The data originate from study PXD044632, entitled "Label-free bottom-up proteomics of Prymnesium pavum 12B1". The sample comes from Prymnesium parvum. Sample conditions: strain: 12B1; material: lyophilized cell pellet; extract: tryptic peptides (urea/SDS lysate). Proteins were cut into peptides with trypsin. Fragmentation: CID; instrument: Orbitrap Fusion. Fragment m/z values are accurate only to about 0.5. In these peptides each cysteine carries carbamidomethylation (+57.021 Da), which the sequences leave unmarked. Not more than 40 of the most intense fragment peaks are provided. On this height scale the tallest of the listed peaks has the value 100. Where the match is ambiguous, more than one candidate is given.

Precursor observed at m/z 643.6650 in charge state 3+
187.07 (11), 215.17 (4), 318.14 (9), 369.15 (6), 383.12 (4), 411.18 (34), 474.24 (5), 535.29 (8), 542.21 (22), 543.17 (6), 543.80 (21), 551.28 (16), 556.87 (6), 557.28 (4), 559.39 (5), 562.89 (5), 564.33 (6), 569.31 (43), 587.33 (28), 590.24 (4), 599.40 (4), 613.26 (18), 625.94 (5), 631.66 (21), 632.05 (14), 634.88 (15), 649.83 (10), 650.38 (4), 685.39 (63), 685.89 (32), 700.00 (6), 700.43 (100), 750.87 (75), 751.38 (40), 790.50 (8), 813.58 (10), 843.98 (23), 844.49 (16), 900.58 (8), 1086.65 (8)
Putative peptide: ELGEMATQFGAGLVHLGAK
Match confidence: 90%
Modified residues: none
Calculated monoisotopic mass: 1927.9826 Da
Error: -4.9 ppm
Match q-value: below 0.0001
Organism: Prymnesium parvum
Precursor neutral mass: 1927.973 Da
Stretches of unproven order: G3-E4, F9-G12, L13-K19
Labelled peaks:
187.07 11 unassigned
215.17 4 unassigned
318.14 9 unassigned
369.15 6 y7^2
383.12 4 unassigned
411.18 34 b4-H2O
474.24 5 unassigned
535.29 8 y11^2
542.21 22 b5-H2O
543.17 6 b5-H2O isotope
543.80 21 unassigned
551.28 16 unassigned
556.87 6 unassigned
557.28 4 unassigned
559.39 5 b11-H2O^2
562.89 5 unassigned
564.33 6 unassigned
569.31 43 unassigned
587.33 28 unassigned
590.24 4 unassigned
599.40 4 y12^2
613.26 18 b6-H2O
625.94 5 unassigned
631.66 21 unassigned
632.05 14 unassigned
634.88 15 unassigned
649.83 10 y13^2
650.38 4 unassigned
685.39 63 y14^2
685.89 32 unassigned
700.00 6 unassigned
700.43 100 unassigned
750.87 75 y15^2
751.38 40 unassigned
790.50 8 unassigned
813.58 10 unassigned
843.98 23 y17^2
844.49 16 unassigned
900.58 8 y18^2
1086.65 8 unassigned